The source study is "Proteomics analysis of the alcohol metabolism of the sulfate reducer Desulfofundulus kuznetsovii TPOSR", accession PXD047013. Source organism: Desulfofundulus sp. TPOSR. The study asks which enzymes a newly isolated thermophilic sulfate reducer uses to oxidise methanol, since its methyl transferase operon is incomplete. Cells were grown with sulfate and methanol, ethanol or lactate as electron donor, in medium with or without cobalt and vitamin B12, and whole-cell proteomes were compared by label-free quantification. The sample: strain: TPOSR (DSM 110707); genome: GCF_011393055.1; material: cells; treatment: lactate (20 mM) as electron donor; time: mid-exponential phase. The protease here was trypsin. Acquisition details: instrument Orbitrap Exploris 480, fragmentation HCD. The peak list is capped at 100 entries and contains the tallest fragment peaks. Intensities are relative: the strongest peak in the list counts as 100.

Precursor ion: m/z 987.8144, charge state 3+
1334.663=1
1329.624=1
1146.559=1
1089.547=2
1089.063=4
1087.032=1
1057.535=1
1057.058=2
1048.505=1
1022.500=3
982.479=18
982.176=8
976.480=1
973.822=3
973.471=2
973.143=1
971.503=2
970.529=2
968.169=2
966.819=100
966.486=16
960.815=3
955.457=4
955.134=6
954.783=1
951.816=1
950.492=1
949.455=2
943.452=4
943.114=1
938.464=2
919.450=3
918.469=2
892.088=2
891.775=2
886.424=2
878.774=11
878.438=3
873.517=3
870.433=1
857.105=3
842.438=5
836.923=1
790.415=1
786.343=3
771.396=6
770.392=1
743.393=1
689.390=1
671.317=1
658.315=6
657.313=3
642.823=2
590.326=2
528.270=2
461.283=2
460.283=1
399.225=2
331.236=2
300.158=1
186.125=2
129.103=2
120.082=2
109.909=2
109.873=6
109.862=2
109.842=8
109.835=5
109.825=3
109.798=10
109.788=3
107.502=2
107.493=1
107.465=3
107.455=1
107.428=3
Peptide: NVDGREDVLERLQM(ox)LEEERTNETAV
How sure: 90%
Alternatives: nothing close
Mods: oxidation on M14; Chemical formula: C120H201N37O48S; Precursor error: +2.3 ppm; Explained intensity: 16%; Cleavages seen: 7 of 24; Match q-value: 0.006; Protein match: SEC-C motif-containing protein (SAMN02745219_03519, A0A1M6MT38); Order not shown by the fragments: N1-D3, G4-E6, V8-L9, E10-E16, R19-V25
Ion assignments:
* 790.415 = y7
* 919.450 = y8 +E
* 1048.505 = y9 +E
* 982.479 = y16++
* 878.438 = y22+++
* 671.317 = b6
* 786.343 = b7 +D
* 973.471 = y16-H2O++
* 186.125 = a2
* 966.486 = parent-CH4SO+++